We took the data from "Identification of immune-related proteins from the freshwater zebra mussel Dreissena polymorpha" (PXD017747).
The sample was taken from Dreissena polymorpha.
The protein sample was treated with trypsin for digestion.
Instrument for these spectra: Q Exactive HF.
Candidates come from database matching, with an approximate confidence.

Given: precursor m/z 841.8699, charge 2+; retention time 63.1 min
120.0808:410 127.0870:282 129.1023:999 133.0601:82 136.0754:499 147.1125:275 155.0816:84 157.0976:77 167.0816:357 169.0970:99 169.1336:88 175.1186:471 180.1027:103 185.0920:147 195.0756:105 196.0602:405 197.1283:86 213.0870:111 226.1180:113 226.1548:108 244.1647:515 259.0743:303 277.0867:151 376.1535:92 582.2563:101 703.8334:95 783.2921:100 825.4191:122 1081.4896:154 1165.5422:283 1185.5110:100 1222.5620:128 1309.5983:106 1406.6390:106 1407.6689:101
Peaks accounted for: 120.08 -> imm F, 129.10 -> y1-H2O, 147.11 -> y1, 213.09 -> b2-CH4SO, 226.12 -> internal PGA, 226.15 -> y2-H2O, 244.16 -> y2, 259.07 -> b2-H2O, 277.09 -> b2, 703.83 -> y14(2+), 825.42 -> y7, 1165.54 -> y11, 1222.56 -> y12, 1309.60 -> y13, 1406.64 -> y14
Peptide matches:
* EM[Oxidation]PSGPGADFADFTPK (confidence 90%)
Mods: oxidation on M2
Explained intensity: 52%
Species: Dreissena polymorpha
Precursor neutral mass: 1681.725 Da
Residues the ladder does not order: E1-M2, P6-D9, F10-T14